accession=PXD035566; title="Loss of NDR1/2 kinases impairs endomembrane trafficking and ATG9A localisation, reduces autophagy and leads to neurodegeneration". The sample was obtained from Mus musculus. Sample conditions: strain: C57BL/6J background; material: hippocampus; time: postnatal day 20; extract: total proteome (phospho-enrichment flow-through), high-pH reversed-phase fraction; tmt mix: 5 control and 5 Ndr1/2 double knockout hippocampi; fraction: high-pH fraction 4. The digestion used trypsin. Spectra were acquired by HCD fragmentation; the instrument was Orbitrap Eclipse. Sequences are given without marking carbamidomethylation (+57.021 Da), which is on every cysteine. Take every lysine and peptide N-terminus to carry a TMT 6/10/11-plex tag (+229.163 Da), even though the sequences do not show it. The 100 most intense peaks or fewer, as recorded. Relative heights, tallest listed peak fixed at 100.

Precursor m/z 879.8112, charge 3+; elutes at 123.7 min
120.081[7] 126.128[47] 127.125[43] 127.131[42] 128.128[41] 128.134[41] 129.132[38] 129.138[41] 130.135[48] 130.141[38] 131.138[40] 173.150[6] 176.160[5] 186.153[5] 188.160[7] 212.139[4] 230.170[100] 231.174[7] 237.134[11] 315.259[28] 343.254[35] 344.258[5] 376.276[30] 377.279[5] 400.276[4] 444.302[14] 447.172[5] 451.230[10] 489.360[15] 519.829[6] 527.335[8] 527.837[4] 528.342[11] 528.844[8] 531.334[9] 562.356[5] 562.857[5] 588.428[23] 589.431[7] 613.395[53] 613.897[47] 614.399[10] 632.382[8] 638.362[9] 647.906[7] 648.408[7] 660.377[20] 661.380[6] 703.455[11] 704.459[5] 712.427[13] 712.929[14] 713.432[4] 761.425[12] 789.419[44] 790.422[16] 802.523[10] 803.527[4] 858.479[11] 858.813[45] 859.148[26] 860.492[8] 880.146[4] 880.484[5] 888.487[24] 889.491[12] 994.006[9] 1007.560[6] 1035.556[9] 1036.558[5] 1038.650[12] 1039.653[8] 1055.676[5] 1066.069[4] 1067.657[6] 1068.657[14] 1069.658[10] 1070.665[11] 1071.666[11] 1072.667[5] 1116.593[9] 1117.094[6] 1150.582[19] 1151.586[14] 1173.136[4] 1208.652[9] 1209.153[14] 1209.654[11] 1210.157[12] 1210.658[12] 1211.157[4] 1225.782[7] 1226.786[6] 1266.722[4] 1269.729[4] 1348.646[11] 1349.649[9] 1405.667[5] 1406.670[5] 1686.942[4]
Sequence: LTSEEVFDM(ox)DGIPRVDVLK
Posterior probability: 0.99
Modifications: oxidation on M9
Chemical formula: C111[13C]8H195N25[15N]2O37S
Precursor mass error: -0.7 ppm
Bonds covered: 15 of 18
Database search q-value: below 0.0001
Measured neutral mass: 2636.412 Da
Order not fixed by the main ion series: M9-D10, G11-I12, P13-R14
Fragment assignments: 376.276 y(1); 489.360 y(2); 588.428 y(3); 703.455 y(4); 802.523 y(5); 1055.676 y(7); 528.342 y(7) 2+; 1225.782 y(9); 613.395 y(9) 2+; 343.254 b(1); 444.302 b(2); 531.334 b(3); 660.377 b(4); 789.419 b(5); 888.487 b(6); 1035.556 b(7); 1150.582 b(8); 1038.650 y(7)-NH3; 519.829 y(7)-NH3 2+; 1348.646 b(10)-CH4SO; 1405.667 b(11)-CH4SO; 315.259 a(1); 632.382 a(4); 761.425 a(5); 860.492 a(6); 1007.560 a(7); 858.479 parent-CH4SO 3+; 447.172 internal-TSEE; 120.081 immonium F; 230.170 intact tag; 126.128 tag reporter; 127.125 tag reporter; 127.131 tag reporter; 128.128 tag reporter; 128.134 tag reporter; 129.132 tag reporter; 129.138 tag reporter; 130.135 tag reporter; 130.141 tag reporter; 131.138 tag reporter; 231.174 intact tag 13C; 344.258 b(1) 13C; 377.279 y(1) 13C; 528.844 y(7) 2+ 13C; 589.431 y(3) 13C; 613.897 y(9) 2+ 13C; 614.399 y(9) 2+ 13C2; 661.380 b(4) 13C; 704.459 y(4) 13C; 790.422 b(5) 13C; 803.527 y(5) 13C; 889.491 b(6) 13C; 1036.558 b(7) 13C; 1039.653 y(7)-NH3 13C; 1151.586 b(8) 13C; 1226.786 y(9) 13C; 1349.649 b(10)-CH4SO 13C; 1406.670 b(11)-CH4SO 13C